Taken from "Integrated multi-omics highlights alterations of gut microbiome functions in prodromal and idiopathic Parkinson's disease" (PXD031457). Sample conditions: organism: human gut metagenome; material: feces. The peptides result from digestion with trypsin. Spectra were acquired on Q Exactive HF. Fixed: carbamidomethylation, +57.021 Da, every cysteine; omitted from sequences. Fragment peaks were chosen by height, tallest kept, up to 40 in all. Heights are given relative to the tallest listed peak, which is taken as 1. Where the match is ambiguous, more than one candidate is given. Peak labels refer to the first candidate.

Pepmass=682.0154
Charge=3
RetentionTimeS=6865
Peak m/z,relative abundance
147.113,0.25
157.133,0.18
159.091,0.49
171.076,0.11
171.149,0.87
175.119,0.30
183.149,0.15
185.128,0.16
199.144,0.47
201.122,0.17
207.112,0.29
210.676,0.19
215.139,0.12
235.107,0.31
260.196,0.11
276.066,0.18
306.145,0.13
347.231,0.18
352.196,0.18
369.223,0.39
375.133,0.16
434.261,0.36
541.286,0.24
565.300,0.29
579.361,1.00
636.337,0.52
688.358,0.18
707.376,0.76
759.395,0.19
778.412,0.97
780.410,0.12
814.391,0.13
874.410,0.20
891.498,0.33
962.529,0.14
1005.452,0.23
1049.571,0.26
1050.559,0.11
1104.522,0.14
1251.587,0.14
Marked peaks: y1 at 147.11; y2 at 260.20; y3 at 347.23; y4 at 434.26; y5 at 565.30; y6 at 636.34; y7 at 707.38; y8 at 778.41; y9 at 891.50; y10 at 962.53; y11 at 1049.57; b2 at 199.14; b9-H2O at 814.39; a2 at 171.15; int AI-CO at 157.13; int AI at 185.13; int VT at 201.12
Hits:
- VVTSAGTDTYSAIAAAMSSLK, 0.99
Mods: none
Matched intensity: 53%
Bond coverage: 12 of 20
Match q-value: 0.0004
Order taken from the database: T3-Y10
Apparently also in the isolation window: YAALCDVFVMDAFGTAHR, charge 3, m/z 681.99; its peaks: y1 at 175.12; b2 at 235.11; b3 at 306.15; y5 at 541.29; y8 at 874.41; y9 at 1005.45; y10 at 1104.52; y11 at 1251.59